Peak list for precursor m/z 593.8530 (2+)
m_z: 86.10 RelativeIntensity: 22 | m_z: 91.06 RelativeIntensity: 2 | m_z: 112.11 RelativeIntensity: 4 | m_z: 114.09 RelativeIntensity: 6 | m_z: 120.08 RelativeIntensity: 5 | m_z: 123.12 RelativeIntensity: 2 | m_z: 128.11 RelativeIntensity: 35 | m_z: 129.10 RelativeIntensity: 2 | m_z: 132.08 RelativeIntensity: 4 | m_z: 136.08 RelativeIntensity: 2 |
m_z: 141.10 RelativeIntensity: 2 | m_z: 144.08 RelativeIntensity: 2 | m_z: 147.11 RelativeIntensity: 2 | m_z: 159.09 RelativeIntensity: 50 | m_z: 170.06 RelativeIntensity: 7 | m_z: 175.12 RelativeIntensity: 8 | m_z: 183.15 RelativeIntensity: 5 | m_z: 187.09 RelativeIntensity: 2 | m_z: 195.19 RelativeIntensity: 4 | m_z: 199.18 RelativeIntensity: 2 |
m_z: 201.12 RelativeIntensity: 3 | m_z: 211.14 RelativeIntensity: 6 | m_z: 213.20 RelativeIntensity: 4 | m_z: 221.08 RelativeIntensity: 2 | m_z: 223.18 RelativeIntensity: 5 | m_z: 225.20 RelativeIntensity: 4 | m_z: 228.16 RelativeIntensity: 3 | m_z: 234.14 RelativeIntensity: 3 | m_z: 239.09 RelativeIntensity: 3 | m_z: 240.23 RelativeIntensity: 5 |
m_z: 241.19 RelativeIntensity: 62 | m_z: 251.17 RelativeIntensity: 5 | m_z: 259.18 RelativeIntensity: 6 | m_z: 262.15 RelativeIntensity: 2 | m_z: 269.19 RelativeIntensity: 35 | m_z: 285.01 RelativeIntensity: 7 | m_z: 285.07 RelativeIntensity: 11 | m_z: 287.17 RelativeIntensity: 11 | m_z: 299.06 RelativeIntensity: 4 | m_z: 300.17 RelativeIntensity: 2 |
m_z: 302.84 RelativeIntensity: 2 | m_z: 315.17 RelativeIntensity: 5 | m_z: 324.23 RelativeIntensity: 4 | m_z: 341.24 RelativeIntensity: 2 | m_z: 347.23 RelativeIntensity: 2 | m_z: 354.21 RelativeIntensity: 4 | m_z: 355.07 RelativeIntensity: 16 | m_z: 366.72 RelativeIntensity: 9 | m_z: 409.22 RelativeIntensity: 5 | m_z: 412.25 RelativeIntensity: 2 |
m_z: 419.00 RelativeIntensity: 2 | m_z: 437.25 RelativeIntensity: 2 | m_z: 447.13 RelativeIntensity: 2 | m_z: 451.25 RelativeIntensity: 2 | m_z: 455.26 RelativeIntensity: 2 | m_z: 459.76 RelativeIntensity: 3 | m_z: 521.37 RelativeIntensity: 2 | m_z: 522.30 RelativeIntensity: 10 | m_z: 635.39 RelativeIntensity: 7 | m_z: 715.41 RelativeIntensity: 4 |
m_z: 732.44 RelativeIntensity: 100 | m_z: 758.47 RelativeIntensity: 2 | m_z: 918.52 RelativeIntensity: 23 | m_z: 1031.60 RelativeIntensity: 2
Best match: (ac)-LLWPLLFSR (confidence 80%)
Neutral mass: 1185.691 Da
Annotation:
mz,ion
175.12,y1 +R
262.15,y2 +S
409.22,y3 +F
522.30,y4 +L
635.39,y5 +L
732.44,y6 +P
366.72,y6++
918.52,y7 +W
459.76,y7++
1031.60,y8 +L
269.19,b2 +(ac)-LL
455.26,b3 +W
715.41,y6-NH3
451.25,y7-NH3++
251.17,b2-H2O
437.25,b3-H2O
128.11,a1
241.19,a2
183.15,int(PL-CO)
211.14,int(PL)
300.17,int(LW)
324.23,int(PLL)
86.10,imm(L/I)
120.08,imm(F)
159.09,imm(W)

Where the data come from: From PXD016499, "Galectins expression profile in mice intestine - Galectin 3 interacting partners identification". Sample from Mus musculus. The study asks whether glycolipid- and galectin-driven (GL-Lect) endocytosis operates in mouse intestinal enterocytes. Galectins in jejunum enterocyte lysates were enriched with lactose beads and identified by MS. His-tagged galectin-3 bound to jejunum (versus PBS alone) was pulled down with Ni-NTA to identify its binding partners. Sample conditions: strain: C57BL/6; material: jejunum enterocytes. Digestion of the proteins employed trypsin. Precursors were fragmented using HCD.